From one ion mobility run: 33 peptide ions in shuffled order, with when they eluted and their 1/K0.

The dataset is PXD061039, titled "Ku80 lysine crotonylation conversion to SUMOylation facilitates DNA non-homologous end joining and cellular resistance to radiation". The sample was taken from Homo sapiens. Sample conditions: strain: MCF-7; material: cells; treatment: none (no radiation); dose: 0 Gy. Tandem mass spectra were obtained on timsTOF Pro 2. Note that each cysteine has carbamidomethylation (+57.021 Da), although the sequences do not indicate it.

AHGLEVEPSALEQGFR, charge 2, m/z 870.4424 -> 1/K0 1.103, RT 40.7 min
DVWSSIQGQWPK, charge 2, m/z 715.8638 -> 1/K0 0.996, RT 59.9 min
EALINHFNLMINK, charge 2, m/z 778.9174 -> 1/K0 1.074, RT 49.2 min
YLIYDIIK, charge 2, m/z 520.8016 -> 1/K0 0.880, RT 57.6 min
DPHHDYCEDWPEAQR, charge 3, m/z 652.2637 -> 1/K0 0.847, RT 15.1 min
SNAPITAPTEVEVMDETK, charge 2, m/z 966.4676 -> 1/K0 1.164, RT 42.6 min
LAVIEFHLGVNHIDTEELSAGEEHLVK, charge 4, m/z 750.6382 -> 1/K0 1.028, RT 61.0 min
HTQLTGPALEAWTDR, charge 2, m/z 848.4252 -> 1/K0 1.089, RT 35.4 min
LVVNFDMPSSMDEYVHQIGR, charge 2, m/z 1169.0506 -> 1/K0 1.254, RT 68.9 min
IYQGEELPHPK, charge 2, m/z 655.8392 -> 1/K0 0.993, RT 12.6 min
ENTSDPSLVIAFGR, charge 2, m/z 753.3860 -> 1/K0 1.024, RT 49.8 min
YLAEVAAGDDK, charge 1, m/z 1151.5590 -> 1/K0 1.202, RT 14.3 min
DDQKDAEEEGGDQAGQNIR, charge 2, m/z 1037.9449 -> 1/K0 1.144, RT 7.1 min
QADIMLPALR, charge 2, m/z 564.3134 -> 1/K0 0.886, RT 47.0 min
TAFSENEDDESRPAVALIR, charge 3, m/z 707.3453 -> 1/K0 0.946, RT 34.4 min
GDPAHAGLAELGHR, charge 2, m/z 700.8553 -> 1/K0 1.031, RT 12.7 min
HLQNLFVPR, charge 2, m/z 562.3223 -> 1/K0 0.934, RT 23.9 min
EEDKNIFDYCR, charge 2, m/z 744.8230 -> 1/K0 0.996, RT 22.8 min
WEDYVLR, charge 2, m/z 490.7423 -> 1/K0 0.863, RT 31.7 min
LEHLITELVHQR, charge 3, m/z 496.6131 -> 1/K0 0.812, RT 28.9 min
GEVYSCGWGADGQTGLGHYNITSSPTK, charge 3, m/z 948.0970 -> 1/K0 0.986, RT 41.1 min
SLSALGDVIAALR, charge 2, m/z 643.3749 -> 1/K0 0.956, RT 76.7 min
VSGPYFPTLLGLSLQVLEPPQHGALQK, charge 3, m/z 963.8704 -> 1/K0 1.034, RT 85.4 min
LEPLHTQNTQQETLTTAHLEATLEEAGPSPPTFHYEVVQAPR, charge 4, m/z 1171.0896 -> 1/K0 1.186, RT 61.3 min
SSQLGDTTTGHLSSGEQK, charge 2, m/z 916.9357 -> 1/K0 1.140, RT 7.6 min
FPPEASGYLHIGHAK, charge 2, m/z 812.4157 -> 1/K0 1.152, RT 26.7 min
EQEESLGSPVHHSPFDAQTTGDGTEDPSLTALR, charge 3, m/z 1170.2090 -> 1/K0 1.080, RT 43.3 min
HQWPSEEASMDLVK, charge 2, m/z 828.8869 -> 1/K0 1.077, RT 32.1 min
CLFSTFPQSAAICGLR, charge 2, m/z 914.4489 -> 1/K0 1.143, RT 64.2 min
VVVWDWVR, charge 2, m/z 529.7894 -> 1/K0 0.867, RT 56.7 min
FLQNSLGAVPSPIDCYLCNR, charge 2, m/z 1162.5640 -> 1/K0 1.266, RT 70.5 min
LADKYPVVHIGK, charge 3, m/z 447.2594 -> 1/K0 0.789, RT 17.3 min
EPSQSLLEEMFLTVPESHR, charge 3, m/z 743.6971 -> 1/K0 0.977, RT 74.7 min